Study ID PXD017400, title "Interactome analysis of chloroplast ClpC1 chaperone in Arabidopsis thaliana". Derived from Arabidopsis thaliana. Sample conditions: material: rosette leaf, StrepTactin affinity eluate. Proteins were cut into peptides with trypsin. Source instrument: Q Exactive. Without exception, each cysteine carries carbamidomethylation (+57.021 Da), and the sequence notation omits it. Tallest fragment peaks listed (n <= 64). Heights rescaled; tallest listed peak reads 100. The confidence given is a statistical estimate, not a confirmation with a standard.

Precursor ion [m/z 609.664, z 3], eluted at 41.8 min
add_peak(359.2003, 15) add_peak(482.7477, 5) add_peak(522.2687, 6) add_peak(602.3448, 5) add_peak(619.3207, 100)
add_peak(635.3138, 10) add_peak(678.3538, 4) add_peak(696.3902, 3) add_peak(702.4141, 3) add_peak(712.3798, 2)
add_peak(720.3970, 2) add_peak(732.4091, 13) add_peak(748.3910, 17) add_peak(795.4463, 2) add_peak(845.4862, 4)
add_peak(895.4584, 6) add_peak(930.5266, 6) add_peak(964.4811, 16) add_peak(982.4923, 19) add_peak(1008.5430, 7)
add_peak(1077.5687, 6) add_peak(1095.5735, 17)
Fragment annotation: 359.2003 [y3], 522.2687 [y4], 619.3207 [y5], 732.4091 [y6], 845.4862 [y7], 748.3910 [b6], 895.4584 [b7], 982.4923 [b8], 1095.5735 [b9], 964.4811 [b8-H2O], 482.7477 [b8-H2O 2+], 1077.5687 [b9-H2O], 720.3970 [a6]
Sequence: KYEDVLFSLLPYPSR
ID confidence: 99%
Other possibilities: none close
Molecular formula: C87H131N19O24; Explained intensity: 84%; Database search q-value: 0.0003; Residues whose order the peaks leave open: K1-L6, P13-R15